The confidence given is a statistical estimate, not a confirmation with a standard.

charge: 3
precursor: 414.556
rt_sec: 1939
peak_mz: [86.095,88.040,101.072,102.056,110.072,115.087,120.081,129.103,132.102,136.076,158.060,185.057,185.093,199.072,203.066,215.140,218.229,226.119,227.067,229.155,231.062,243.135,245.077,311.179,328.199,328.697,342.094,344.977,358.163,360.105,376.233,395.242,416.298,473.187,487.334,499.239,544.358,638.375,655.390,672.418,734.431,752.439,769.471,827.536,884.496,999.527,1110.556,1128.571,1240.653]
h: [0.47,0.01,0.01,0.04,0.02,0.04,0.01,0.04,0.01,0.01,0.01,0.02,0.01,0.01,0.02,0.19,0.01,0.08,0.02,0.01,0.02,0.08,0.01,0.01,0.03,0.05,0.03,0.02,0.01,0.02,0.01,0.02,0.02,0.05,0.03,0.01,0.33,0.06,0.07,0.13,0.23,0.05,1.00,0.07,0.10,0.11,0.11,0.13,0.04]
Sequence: LEDDPQGARKI (almost certain)
Formula: C52H88N16O19
Monoisotopic mass: 1240.6412 Da
Share of listed intensity explained: 83%
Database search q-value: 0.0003
Source protein: Lethal(3)malignant brain tumor-like protein 2 (L3MBTL2, Q969R5)
Position in protein: 650-660
Organism: Homo sapiens
Order taken from the database: R9-K10
Assignments: {"86.095": "imm(L/I)", "88.040": "imm(D)", "101.072": "imm(Q)", "102.056": "imm(E)", "132.102": "y1", "203.066": "int DD-CO", "215.140": "a2", "226.119": "int PQ", "227.067": "int ED-H2O", "231.062": "int DD", "243.135": "b2", "245.077": "int ED", "328.199": "y6-NH3^2", "342.094": "int EDD-H2O", "358.163": "b3", "360.105": "int EDD", "416.298": "y3", "473.187": "b4", "487.334": "y4", "544.358": "y5", "638.375": "int PQGARK", "655.390": "y6-NH3", "672.418": "y6", "752.439": "y7-NH3", "769.471": "y7", "884.496": "y8", "999.527": "y9", "1110.556": "b10", "1128.571": "y10"}

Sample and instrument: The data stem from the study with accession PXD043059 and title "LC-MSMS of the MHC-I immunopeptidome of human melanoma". Organism(s): Homo sapiens. Sample details: extract: MHC class I immunoprecipitated peptides. The samples were not digested with a protease. Data acquired on orbitrap.